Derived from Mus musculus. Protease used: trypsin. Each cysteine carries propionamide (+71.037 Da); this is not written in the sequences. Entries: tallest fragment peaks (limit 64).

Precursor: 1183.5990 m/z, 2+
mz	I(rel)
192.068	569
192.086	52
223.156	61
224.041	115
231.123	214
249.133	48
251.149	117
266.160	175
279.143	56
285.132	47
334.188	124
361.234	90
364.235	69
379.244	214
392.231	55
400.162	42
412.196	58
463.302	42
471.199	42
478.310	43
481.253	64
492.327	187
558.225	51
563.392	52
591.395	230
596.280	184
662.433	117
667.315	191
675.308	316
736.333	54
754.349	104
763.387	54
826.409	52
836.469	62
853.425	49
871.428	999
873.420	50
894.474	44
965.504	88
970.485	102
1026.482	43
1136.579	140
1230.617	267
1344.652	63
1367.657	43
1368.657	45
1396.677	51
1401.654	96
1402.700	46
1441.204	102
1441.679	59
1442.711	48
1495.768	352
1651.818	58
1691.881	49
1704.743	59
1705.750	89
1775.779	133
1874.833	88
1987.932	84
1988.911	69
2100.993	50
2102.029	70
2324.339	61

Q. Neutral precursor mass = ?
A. 2365.183 Da = 2 × (m/z − 1.00728).

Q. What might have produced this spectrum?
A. KHIIVACEGNPYVPVHFDASV 0.99

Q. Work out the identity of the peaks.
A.
HI-CO internal 223.156
b(2)-NH3 249.133
HI internal 251.149
b(2) 266.160
HF internal 285.132
PVH internal 334.188
b(3)-H2O 361.234
HII internal 364.235
b(3) 379.244
HFD internal 400.162
HIIV internal 463.302
HFDA internal 471.199
PVHF internal 481.253
b(4) 492.327
b(5) 591.395
PVHFD internal 596.280
b(6) 662.433
PVHFDA internal 667.315
y(6) 675.308
b(7) 836.469
y(8)-H2O 853.425
y(8) 871.428
b(8) 965.504
y(9) 970.485
b(10) 1136.579
y(11) 1230.617
y(12) 1344.652
b(12) 1396.677
y(13) 1401.654
b(13) 1495.768
b(15) 1691.881
y(15) 1704.743
y(15) M+1 1705.750
y(16) 1775.779
y(18) 1987.932

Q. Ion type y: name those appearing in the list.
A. y6, y8, y9, y11, y12, y13, y15, y16 and y18.